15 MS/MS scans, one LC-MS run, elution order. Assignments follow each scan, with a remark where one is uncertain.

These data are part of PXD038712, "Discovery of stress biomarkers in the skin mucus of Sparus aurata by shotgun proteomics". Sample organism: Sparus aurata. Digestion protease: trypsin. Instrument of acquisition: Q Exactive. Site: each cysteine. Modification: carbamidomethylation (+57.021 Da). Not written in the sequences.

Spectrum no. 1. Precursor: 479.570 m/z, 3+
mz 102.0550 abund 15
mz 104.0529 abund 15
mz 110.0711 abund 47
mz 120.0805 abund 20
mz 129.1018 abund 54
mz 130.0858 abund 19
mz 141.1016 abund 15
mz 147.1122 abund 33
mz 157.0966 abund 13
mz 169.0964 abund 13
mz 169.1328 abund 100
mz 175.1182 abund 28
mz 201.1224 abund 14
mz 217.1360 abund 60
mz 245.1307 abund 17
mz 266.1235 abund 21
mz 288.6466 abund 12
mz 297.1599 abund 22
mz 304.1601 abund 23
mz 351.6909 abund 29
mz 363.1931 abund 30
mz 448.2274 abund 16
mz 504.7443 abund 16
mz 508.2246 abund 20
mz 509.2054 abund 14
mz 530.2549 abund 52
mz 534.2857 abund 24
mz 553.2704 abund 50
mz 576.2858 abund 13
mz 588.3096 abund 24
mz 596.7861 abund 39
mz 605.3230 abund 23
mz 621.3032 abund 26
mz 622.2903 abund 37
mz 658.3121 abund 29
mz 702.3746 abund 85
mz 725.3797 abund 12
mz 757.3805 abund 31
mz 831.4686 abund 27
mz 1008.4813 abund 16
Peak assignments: no assignments
Top hit: no reliable match

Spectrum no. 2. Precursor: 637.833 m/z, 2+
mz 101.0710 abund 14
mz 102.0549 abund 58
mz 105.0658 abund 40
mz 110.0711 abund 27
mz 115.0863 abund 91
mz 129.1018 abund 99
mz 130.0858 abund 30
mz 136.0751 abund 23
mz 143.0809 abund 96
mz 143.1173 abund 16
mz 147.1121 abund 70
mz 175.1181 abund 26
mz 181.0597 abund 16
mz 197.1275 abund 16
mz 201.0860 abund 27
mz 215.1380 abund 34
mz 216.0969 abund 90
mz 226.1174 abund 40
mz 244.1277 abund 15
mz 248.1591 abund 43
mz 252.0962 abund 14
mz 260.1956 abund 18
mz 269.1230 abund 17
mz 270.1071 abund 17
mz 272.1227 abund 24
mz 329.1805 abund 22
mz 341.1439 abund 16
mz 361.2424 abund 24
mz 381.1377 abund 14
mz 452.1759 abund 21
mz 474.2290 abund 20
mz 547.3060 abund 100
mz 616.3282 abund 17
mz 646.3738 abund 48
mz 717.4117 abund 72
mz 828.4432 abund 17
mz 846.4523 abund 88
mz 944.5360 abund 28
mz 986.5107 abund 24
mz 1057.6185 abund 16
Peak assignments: no assignments
Top hit: unassigned

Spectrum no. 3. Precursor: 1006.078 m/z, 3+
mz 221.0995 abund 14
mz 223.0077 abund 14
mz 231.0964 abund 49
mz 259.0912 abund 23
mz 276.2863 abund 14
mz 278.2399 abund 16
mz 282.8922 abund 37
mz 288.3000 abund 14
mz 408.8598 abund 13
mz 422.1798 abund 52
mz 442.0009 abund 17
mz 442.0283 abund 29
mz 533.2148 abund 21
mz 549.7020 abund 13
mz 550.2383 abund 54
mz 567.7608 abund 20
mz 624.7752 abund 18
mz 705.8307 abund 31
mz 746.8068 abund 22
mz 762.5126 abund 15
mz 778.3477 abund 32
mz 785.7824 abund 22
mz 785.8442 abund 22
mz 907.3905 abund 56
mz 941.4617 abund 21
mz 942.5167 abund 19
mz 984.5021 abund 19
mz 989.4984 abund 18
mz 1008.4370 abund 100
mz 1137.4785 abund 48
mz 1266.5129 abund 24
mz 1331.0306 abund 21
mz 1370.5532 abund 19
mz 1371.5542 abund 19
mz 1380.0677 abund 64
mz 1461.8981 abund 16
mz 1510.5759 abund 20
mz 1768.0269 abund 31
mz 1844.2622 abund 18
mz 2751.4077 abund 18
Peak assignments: no assignments
Top hit: unidentified

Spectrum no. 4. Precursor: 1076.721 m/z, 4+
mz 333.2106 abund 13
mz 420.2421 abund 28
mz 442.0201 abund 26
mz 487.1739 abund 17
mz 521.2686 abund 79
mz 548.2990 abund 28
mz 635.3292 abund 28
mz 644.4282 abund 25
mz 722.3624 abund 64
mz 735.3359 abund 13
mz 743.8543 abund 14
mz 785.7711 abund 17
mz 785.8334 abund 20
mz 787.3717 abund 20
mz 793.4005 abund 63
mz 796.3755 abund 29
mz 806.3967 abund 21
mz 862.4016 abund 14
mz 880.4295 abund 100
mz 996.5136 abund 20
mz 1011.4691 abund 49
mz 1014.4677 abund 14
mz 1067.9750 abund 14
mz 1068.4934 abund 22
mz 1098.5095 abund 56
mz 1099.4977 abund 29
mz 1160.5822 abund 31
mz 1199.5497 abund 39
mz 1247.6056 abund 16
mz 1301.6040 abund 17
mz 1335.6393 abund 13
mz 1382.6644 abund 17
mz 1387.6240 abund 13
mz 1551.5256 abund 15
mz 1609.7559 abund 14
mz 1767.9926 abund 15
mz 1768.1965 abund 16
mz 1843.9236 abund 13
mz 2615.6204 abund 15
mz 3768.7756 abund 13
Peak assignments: no assignments
Top hit: unidentified

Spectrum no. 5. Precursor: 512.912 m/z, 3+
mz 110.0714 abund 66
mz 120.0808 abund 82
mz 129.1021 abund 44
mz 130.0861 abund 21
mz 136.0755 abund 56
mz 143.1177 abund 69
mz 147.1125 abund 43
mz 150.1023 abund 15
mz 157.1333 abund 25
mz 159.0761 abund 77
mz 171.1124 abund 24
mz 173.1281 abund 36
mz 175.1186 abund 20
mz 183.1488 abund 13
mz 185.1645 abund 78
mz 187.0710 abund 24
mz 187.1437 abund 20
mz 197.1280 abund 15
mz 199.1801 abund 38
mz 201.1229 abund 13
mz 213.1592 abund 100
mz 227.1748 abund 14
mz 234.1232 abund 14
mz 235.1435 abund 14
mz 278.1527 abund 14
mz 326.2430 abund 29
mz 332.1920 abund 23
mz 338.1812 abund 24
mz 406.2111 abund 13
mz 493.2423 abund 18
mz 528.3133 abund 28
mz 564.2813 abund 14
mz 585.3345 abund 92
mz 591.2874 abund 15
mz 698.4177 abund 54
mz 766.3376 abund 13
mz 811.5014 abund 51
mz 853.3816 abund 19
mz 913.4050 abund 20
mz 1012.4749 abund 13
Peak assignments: no assignments
Top hit: not identified

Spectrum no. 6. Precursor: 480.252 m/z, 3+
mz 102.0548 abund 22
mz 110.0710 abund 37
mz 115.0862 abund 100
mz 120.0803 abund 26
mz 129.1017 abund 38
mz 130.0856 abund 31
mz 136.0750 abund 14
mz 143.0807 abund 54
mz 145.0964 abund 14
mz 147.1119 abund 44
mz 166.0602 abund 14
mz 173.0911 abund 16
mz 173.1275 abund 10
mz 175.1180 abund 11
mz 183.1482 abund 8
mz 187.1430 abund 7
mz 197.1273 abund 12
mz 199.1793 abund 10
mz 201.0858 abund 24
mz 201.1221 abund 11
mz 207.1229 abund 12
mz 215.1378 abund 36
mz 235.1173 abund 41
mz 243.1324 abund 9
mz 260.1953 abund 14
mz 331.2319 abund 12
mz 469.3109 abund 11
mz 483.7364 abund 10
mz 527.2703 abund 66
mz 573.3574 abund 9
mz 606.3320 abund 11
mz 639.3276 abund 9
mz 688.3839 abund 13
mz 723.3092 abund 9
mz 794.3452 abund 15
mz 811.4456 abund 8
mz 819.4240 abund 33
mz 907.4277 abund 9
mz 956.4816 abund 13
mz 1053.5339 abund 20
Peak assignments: no assignments
Top hit: no confident match

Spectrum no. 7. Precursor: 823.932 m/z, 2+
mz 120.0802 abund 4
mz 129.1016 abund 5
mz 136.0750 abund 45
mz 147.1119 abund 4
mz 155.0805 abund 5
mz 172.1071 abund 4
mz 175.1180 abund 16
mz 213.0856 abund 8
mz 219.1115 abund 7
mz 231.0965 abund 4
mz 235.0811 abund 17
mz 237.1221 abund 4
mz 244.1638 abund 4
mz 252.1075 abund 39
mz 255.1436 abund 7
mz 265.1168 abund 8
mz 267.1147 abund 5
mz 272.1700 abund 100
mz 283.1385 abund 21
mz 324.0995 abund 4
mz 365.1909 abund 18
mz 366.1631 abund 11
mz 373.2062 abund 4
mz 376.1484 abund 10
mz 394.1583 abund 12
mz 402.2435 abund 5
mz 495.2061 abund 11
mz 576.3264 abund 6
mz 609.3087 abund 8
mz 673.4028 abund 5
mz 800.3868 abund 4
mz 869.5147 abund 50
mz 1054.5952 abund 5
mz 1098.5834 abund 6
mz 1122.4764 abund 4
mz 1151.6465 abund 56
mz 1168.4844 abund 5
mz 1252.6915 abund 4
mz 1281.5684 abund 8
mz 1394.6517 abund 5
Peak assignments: no assignments
Top hit: not identified

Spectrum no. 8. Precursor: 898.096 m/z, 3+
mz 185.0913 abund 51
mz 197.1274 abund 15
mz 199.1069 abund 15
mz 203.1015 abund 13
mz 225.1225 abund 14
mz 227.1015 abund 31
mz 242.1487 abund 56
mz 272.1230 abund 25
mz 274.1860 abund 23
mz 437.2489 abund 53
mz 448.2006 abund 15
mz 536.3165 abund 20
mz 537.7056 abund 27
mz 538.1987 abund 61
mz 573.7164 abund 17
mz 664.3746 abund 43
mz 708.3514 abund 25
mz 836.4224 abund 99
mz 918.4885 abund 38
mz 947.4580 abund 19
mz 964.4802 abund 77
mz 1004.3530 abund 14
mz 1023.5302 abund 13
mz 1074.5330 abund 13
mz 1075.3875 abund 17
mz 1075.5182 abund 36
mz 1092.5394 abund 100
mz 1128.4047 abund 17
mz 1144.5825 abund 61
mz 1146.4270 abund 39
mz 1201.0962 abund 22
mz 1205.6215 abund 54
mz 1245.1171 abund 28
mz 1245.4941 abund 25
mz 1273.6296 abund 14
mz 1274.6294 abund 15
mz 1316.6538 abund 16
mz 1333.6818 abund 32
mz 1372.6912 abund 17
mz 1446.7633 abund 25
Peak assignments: no assignments
Top hit: unidentified
A peptide near this m/z would explain some peaks: TGSDNADNGGNAAVLQLQQGDQVYVR, 3+, precursor 897.43. Ions: y2 at 274.1860, y3 at 437.2489, y4 at 536.3165, y5 at 664.3746, y7 at 836.4224, y8 at 964.4802, y9 at 1092.5394, y10 at 1205.6215, y11 at 1333.6818, y12 at 1446.7633

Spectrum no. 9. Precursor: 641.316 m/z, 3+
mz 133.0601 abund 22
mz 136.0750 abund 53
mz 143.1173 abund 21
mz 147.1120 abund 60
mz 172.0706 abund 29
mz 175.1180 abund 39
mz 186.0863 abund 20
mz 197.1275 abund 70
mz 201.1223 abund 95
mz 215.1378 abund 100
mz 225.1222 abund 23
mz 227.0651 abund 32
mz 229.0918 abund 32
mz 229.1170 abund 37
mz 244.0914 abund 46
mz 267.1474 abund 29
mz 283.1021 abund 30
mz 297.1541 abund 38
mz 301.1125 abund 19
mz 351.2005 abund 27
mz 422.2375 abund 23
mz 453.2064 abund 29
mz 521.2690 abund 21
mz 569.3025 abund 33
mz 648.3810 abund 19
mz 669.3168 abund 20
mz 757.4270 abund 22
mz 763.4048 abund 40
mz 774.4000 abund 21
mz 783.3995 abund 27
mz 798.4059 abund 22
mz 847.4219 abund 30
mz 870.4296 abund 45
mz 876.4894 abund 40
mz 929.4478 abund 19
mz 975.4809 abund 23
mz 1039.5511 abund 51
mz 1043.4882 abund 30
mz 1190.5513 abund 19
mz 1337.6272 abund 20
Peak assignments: no assignments
Top hit: unidentified

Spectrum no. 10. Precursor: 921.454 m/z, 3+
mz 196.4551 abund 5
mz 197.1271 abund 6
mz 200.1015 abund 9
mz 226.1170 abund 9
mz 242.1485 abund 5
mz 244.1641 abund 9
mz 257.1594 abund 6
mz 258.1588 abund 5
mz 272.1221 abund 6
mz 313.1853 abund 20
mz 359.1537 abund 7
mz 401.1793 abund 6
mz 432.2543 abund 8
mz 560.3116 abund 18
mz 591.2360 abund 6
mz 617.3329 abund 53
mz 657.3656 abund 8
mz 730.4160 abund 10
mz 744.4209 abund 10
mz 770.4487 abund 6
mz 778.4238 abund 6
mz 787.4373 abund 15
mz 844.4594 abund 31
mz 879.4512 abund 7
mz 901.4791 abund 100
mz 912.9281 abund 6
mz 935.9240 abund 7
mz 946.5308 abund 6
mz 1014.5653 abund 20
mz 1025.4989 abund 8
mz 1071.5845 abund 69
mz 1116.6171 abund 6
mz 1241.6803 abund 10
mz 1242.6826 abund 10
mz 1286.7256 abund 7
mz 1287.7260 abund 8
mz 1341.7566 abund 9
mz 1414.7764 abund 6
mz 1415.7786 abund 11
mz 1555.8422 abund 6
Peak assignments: no assignments
Top hit: no peptide assigned

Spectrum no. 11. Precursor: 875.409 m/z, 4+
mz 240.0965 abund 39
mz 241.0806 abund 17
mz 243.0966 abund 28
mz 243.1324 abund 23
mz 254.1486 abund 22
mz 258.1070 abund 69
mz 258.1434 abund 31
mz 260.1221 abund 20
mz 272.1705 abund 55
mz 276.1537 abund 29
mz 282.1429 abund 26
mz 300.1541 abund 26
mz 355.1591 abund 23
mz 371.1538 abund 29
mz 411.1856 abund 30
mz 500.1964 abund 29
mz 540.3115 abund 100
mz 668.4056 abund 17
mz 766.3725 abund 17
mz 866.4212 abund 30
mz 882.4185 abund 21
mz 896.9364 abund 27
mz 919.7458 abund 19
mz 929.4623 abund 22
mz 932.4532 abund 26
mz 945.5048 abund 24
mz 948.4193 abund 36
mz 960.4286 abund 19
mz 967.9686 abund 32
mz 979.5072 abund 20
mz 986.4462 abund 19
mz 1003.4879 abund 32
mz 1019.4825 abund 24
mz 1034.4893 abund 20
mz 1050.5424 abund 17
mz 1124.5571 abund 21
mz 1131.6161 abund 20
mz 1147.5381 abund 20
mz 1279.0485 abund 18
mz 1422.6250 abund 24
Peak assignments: no assignments
Top hit: no reliable match

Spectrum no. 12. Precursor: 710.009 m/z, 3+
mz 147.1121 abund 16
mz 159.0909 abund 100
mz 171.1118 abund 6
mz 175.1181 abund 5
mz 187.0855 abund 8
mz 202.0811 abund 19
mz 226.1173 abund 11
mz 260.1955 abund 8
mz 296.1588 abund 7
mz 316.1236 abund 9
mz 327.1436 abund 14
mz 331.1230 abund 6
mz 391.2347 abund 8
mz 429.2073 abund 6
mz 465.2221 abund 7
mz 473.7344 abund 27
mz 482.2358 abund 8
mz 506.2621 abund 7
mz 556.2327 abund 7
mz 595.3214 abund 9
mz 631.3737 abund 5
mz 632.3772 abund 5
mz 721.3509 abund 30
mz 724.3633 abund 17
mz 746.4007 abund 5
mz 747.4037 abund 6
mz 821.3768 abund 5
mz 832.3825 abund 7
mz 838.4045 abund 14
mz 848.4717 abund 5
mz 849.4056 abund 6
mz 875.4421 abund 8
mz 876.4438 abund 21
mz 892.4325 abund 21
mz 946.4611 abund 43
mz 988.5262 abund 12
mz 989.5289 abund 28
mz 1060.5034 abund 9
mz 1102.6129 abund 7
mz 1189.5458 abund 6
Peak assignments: no assignments
Top hit: unidentified
A peptide near this m/z would explain some peaks: NSNILEDLETLR, 2+, precursor 708.87. Ions: y1 at 175.1181, b2 at 202.0811, b3 at 316.1236, b4 at 429.2073, y5 at 631.3737, y6 at 746.4007, y7 at 875.4421, y8 at 988.5262

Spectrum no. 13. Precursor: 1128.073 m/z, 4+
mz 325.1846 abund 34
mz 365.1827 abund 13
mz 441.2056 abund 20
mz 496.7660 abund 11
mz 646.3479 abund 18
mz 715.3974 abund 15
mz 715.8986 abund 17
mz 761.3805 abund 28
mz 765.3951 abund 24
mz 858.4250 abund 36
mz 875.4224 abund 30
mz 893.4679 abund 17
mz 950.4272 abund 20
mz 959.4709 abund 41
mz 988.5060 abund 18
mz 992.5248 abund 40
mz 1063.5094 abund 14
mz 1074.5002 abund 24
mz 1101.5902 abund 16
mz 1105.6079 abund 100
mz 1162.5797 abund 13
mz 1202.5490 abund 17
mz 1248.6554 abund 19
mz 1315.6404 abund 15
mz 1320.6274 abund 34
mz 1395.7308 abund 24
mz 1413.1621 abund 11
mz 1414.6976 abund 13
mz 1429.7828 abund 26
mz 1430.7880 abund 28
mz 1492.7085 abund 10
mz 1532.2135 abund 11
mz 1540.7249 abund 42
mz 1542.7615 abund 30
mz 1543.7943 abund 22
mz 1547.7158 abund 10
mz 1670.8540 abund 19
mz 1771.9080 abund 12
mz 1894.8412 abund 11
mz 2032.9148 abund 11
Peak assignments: int. LPN at 325.1846, int. PSAGQ at 441.2056, b10²⁺ at 496.7660, y5 at 646.3479, b14²⁺ at 715.3974, b14²⁺ isotope at 715.8986, y6 at 761.3805, b8 at 765.3951, y7 at 858.4250, y8 at 959.4709, b10 at 992.5248, y9 at 1074.5002, b11 at 1105.6079, y10 at 1202.5490, y11 at 1315.6404, y23²⁺ at 1320.6274, y25²⁺ at 1413.1621, b14 at 1429.7828, b14 isotope at 1430.7880, y28-NH3²⁺ at 1532.2135, y28²⁺ at 1540.7249, y13 at 1547.7158, y16 at 1894.8412
Top hit: FGPGGHLVQVLPNLPSAGQPALVDIHSMETMLQDTPDQTELR
Assignment confidence: 0.90
Chemical formula: C197H314N54O63S2
Calculated mass: 4508.2468 Da
Share of listed intensity explained: 67%
Bond coverage: 15 of 41
Likely interfering peptide: AVANETGAFFFLINGPEIMSK, 2+, precursor 1128.57. Ions: y3 at 365.1827, y8 at 875.4224, y9 at 988.5060, y10 at 1101.5902, y11 at 1248.6554, y12 at 1395.7308, y15 at 1670.8540, y16 at 1771.9080

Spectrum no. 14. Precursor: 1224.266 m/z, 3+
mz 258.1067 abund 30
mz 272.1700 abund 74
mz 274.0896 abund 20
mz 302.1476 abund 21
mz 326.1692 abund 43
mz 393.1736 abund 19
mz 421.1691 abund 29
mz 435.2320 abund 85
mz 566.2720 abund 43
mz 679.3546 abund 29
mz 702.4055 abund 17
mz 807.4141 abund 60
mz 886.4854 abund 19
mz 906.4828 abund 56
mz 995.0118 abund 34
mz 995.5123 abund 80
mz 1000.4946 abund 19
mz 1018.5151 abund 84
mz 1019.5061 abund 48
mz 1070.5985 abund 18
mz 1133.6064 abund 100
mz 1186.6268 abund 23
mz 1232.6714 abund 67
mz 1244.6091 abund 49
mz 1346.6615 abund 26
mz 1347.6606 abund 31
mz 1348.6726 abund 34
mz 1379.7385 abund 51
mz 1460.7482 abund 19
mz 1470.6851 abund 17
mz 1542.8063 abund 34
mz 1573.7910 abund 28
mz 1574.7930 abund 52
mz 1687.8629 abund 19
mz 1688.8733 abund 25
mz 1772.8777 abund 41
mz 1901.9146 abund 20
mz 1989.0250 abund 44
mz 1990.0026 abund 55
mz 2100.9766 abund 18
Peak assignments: no assignments
Top hit: no confident match

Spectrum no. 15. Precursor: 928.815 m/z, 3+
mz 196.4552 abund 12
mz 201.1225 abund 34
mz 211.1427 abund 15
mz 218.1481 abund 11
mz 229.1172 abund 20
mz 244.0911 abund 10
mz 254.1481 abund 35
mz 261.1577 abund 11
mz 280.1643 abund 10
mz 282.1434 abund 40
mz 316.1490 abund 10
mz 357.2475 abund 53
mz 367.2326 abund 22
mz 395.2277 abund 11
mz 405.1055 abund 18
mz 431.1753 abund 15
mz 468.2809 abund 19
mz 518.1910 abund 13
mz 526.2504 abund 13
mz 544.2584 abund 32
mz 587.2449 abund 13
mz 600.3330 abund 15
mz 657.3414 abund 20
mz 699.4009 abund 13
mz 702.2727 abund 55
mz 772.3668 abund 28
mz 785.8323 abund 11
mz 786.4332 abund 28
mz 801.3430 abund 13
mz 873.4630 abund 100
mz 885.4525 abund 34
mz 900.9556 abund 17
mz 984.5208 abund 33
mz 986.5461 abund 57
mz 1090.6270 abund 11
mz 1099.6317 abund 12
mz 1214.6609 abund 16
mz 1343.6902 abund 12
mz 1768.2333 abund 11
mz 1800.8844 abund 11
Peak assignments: no assignments
Top hit: not identified